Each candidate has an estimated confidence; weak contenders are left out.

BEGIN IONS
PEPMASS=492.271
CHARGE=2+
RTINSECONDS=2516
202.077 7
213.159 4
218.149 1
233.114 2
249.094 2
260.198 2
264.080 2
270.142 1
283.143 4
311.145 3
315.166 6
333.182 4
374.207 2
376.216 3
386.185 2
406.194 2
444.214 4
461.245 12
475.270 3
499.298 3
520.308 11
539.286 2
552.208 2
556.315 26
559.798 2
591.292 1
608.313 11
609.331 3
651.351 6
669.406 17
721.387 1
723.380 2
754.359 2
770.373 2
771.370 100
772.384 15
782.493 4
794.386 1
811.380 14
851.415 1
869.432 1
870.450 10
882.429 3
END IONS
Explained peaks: y3 333.182 | y4 461.245 | y5 608.313 | y6 771.370 | y7 870.450 | b2 213.159 | b3 376.216 | b5 651.351 | y4-17 444.214 | y5-17 591.292 | y6-17 754.359
Plausible peptides:
1. LVYFQGTR (0.99)
PTMs: none
Chemical formula: C46H70N12O12
Calculated mass: 982.5236 Da
Matched intensity: 51%
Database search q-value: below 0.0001
Observed mass: 982.527 Da
Order not fixed by the main ion series: G6-R8

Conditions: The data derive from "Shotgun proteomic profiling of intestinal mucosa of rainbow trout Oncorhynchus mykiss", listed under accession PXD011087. Taxon: Oncorhynchus mykiss. Conditions of this sample: material: posterior intestinal mucosa; treatment: Yersinia ruckeri biotype 2 (A7959-11) bath exposure; time: 3 days post exposure; extract: FASP tryptic digest. Digestion enzyme: trypsin. The peptides were measured on TripleTOF 5600.